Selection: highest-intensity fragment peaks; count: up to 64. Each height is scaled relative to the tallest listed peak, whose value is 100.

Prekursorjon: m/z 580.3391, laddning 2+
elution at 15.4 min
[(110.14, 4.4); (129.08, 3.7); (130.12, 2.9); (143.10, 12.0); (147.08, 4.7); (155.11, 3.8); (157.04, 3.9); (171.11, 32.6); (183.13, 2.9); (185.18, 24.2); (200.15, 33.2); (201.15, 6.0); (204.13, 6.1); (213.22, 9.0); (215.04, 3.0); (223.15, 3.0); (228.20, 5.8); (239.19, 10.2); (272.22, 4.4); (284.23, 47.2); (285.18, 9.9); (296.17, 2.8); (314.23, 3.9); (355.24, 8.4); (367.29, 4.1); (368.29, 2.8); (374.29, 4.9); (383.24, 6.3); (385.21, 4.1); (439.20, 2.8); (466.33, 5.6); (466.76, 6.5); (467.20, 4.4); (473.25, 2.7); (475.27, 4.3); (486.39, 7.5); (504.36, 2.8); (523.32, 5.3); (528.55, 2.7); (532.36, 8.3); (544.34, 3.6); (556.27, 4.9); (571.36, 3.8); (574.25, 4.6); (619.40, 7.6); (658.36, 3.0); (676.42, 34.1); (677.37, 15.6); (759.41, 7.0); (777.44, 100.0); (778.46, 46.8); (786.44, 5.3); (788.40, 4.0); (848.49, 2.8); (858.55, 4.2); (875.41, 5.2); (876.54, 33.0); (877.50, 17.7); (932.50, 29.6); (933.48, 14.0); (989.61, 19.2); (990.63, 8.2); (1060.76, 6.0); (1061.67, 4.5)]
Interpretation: VALVTGSGTGIGK, 99%
Molecular formula: C50H90N14O17
Theoretical neutral mass: 1158.6608 Da
Precursor mass error: +2.4 ppm
Bonds covered: 11 of 12
Protein: Short-chain dehydrogenase/reductase SDR (Nmar_1043, A9A3K7)
Residues: 8-20
Species: Nitrosopumilus maritimus
Order taken from the database: G10-I11
Interpreted peaks:
[(110.14, 4.4) unassigned; (129.08, 3.7) y1-H2O; (130.12, 2.9) unassigned; (143.10, 12.0) a2; (147.08, 4.7) y1; (155.11, 3.8) unassigned; (157.04, 3.9) unassigned; (171.11, 32.6) b2; (183.13, 2.9) unassigned; (185.18, 24.2) unassigned; (200.15, 33.2) unassigned; (201.15, 6.0) unassigned; (204.13, 6.1) y2; (213.22, 9.0) unassigned; (215.04, 3.0) unassigned; (223.15, 3.0) unassigned; (228.20, 5.8) unassigned; (239.19, 10.2) unassigned; (272.22, 4.4) unassigned; (284.23, 47.2) b3; (285.18, 9.9) unassigned; (296.17, 2.8) unassigned; (314.23, 3.9) unassigned; (355.24, 8.4) a4; (367.29, 4.1) unassigned; (368.29, 2.8) unassigned; (374.29, 4.9) y4; (383.24, 6.3) b4; (385.21, 4.1) unassigned; (439.20, 2.8) unassigned; (466.33, 5.6) b5-H2O; (466.76, 6.5) unassigned; (467.20, 4.4) unassigned; (473.25, 2.7) unassigned; (475.27, 4.3) y5; (486.39, 7.5) unassigned; (504.36, 2.8) unassigned; (523.32, 5.3) b6-H2O; (528.55, 2.7) unassigned; (532.36, 8.3) y6; (544.34, 3.6) unassigned; (556.27, 4.9) unassigned; (571.36, 3.8) precursor-H2O(2+); (574.25, 4.6) unassigned; (619.40, 7.6) y7; (658.36, 3.0) y8-H2O; (676.42, 34.1) y8; (677.37, 15.6) y8 13C; (759.41, 7.0) y9-H2O; (777.44, 100.0) y9; (778.46, 46.8) y9 13C; (786.44, 5.3) b9; (788.40, 4.0) unassigned; (848.49, 2.8) unassigned; (858.55, 4.2) y10-H2O; (875.41, 5.2) unassigned; (876.54, 33.0) y10; (877.50, 17.7) y10 13C; (932.50, 29.6) unassigned; (933.48, 14.0) unassigned; (989.61, 19.2) y11; (990.63, 8.2) y11 13C; (1060.76, 6.0) y12; (1061.67, 4.5) y12 13C]

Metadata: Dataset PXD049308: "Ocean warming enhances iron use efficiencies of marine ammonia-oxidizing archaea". Material from Nitrosopumilus maritimus SCM1 was analysed. Protein digestion was performed with trypsin. Measurements were performed with Orbitrap Fusion as the instrument. Fragments were measured at unit resolution, so match them within 0.5 m/z.